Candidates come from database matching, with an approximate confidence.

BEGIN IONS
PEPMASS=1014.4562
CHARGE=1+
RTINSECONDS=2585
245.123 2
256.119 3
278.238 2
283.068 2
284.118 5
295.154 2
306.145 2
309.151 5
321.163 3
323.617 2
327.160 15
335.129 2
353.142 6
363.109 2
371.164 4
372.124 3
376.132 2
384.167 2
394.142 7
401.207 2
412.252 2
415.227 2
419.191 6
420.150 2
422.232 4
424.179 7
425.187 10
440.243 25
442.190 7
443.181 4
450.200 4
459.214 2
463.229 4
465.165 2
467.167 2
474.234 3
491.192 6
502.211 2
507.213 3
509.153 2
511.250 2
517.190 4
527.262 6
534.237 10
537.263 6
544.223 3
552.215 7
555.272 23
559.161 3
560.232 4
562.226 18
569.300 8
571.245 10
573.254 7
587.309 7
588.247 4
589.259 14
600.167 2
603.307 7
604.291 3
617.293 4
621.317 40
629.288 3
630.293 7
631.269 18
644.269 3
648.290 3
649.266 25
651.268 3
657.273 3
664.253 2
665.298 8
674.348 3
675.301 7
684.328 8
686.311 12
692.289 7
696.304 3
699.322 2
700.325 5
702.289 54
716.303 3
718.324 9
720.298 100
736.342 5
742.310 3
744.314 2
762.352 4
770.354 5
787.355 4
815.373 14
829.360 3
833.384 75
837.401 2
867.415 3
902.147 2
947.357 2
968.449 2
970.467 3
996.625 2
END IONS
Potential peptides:
  FMDPASALY: very high, 99%
PTMs: none; Calculated monoisotopic mass: 1013.4528 Da; Error: -3.8 ppm; Explained intensity: 56%; Backbone bonds with an ion: 7 of 8; From protein: Proteasome subunit beta type-4 (PSMB4, P28070); Position in protein: 31-39; Neutral mass: 1013.449 Da; Residues the ladder does not order: F1-M2
Fragment ions: b7+ 720.298, b8+ 833.384, b7-H2O+ 702.289, y6+ 621.317, b6+ 649.266, internal-PASAL 440.243, b6-H2O+ 631.269, b5+ 562.226, internal-PASA 327.160, b8-H2O+ 815.373, a5+ 534.237, y7-H2O+ 718.324, y6-H2O+ 603.307, b3+ 394.142, b4+ 491.192, y7+ 736.342, internal-DPA 284.118, b5-H2O+ 544.223, y2+ 295.154

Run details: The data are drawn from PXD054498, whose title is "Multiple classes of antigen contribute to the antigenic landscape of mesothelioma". Taxonomy: Homo sapiens. Pleural effusion cells lysed; HLA class I complexes immunoprecipitated with W6/32 on Protein A resin, eluted with 10% acetic acid, filtered through a 5 kDa cutoff; Evosep One Whisper 20 SPD, timsTOF Pro 2 DDA with iRT peptides. These are peptides measured without any protease digest. Instrument = Bruker Daltonics timsTOF series.